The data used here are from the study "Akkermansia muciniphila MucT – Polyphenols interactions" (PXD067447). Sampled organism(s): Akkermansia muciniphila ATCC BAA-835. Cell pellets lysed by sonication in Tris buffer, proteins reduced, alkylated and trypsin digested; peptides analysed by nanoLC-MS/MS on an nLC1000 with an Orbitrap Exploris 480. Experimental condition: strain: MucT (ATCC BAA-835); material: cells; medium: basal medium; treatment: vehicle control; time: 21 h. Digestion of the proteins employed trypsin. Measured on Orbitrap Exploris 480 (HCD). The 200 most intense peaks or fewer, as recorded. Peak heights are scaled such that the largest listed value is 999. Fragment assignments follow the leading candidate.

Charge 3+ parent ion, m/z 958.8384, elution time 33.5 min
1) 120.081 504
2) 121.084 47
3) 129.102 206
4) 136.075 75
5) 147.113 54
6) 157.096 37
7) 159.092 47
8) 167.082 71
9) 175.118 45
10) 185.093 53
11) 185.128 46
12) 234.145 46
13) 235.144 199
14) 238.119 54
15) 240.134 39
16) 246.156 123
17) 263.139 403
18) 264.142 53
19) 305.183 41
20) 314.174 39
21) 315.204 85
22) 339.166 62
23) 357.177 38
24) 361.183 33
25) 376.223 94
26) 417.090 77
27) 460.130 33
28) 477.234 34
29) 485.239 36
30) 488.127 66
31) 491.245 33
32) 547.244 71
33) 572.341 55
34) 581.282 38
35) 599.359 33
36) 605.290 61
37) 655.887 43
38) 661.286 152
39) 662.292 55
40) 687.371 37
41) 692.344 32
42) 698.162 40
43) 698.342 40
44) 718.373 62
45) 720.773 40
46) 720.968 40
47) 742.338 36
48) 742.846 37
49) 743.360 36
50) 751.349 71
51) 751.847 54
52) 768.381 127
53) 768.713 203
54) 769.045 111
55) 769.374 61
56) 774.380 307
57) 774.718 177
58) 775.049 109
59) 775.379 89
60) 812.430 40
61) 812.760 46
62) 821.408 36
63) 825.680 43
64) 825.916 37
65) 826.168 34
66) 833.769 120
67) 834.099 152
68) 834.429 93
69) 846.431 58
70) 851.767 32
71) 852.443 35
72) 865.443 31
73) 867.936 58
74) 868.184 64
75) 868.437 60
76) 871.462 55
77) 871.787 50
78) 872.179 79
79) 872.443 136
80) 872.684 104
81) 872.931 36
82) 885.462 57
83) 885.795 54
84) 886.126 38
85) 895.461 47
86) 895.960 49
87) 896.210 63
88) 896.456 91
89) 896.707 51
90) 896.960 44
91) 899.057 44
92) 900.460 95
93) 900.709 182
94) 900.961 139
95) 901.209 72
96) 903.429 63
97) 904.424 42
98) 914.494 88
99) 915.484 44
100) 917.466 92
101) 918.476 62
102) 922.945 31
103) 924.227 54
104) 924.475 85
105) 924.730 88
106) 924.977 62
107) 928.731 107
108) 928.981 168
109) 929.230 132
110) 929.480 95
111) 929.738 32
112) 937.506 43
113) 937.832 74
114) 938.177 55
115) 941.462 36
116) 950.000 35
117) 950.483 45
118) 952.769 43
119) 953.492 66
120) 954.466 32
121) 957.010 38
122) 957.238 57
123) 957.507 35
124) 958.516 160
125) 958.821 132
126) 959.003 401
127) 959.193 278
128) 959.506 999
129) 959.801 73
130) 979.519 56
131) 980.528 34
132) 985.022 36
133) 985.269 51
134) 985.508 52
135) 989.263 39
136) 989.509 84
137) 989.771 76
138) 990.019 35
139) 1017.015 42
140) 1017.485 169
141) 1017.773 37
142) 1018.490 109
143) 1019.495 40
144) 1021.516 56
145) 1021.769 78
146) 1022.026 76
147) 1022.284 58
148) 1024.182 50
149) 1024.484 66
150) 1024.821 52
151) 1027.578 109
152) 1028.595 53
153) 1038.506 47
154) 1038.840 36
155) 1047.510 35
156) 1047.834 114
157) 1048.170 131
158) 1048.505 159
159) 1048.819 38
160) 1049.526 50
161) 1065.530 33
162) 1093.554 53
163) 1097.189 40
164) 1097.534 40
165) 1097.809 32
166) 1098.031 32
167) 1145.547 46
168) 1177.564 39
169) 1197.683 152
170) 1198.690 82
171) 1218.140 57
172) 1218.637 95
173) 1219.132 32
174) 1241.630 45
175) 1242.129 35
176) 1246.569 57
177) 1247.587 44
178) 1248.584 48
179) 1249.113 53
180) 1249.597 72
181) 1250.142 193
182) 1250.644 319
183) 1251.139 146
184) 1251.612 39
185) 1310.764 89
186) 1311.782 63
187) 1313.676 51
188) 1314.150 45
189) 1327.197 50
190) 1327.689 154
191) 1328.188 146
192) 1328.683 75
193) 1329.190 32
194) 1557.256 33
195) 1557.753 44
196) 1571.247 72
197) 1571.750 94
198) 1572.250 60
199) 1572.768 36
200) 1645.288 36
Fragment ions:
- 147.113: y1 +K
- 315.204: y3 +PA
- 572.341: y5 +KE
- 687.371: y6 +D
- 914.494: y8 +NL
- 1027.578: y9 +L
- 1197.683: y11 +GI
- 1310.764: y12 +L
- 655.887: y12²⁺
- 1250.142: y24²⁺
- 833.769: y24³⁺
- 871.462: y25³⁺ +L
- 263.139: b2 +VY
- 376.223: b3 +L
- 129.102: y1-H2O
- 1218.140: y24-CH4SO²⁺
- 1241.630: y24-NH3²⁺
- 235.144: a2
- 937.506: p-CH4SO³⁺
- 136.075: Imm-Y
- 264.142: b2 M+1
- 834.099: y24³⁺ M+1
- 834.429: y24³⁺ M+2
- 937.832: p-CH4SO³⁺ M+1
- 1198.690: y11 M+1
- 1218.637: y24-CH4SO²⁺ M+1
- 1219.132: y24-CH4SO²⁺ M+2
- 1242.129: y24-NH3²⁺ M+1
- 1250.644: y24²⁺ M+1
- 1251.139: y24²⁺ M+2
What it could be: {"VYLPSGKDAEGNM(+15.99)SVLGILNLDKEPAK": 0.90}
Modified residues: oxidation on M13
Calculated mass: 2873.4845 Da
Matched intensity: 20%
Residues the ladder does not order: V1-Y2, P4-V15, G17-I18, N20-L21, K23-E24, P25-A26